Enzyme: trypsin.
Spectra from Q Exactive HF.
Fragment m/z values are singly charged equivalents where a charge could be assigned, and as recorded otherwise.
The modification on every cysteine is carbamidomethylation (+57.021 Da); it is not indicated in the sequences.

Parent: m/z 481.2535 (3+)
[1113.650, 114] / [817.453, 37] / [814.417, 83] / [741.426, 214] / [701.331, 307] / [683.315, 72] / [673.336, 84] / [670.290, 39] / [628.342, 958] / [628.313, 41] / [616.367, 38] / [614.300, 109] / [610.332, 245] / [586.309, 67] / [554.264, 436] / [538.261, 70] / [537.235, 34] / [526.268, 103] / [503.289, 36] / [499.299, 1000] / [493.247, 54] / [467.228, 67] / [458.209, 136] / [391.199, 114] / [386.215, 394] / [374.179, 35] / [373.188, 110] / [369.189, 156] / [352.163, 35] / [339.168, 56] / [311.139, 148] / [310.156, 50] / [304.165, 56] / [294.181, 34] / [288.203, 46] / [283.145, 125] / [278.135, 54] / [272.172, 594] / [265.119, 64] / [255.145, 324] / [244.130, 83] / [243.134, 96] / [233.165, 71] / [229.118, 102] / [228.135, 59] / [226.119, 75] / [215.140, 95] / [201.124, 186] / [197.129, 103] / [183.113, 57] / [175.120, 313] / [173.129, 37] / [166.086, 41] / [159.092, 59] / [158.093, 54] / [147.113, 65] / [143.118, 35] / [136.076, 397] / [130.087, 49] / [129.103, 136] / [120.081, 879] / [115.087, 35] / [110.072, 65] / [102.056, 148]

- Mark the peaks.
  102.056 = imm. E, 120.081 = imm. F, 136.076 = imm. Y, 158.093 = y(1)-NH3+, 175.120 = y(1)+, 215.140 = internal-LE-CO, 226.119 = b(2)-H2O+, 228.135 = internal-LN, 243.134 = internal-LE, 244.130 = b(2)+, 255.145 = y(2)-NH3+, 272.172 = y(2)+, 283.145 = internal-FY-CO, 311.139 = internal-FY, 369.189 = y(3)-NH3+, 373.188 = b(3)-H2O+, 386.215 = y(3)+, 391.199 = b(3)+, 458.209 = internal-FYF, 499.299 = y(4)+, 503.289 = internal-FLEL, 526.268 = a(4)+, 537.235 = b(4)-NH3+, 554.264 = b(4)+, 610.332 = y(5)-H2O+, 628.342 = y(5)+, 673.336 = a(5)+, 683.315 = b(5)-H2O+, 701.331 = b(5)+, 741.426 = y(6)+, 814.417 = b(6)+

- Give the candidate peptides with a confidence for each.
  DKFYFLELNPR - firm

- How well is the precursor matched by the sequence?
  That is an error of -1.0 ppm, since the calculated m/z is 481.2540.

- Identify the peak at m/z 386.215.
  At m/z 386.215: y(3)+, corresponding to the last 3 residues (NPR), charge 1+.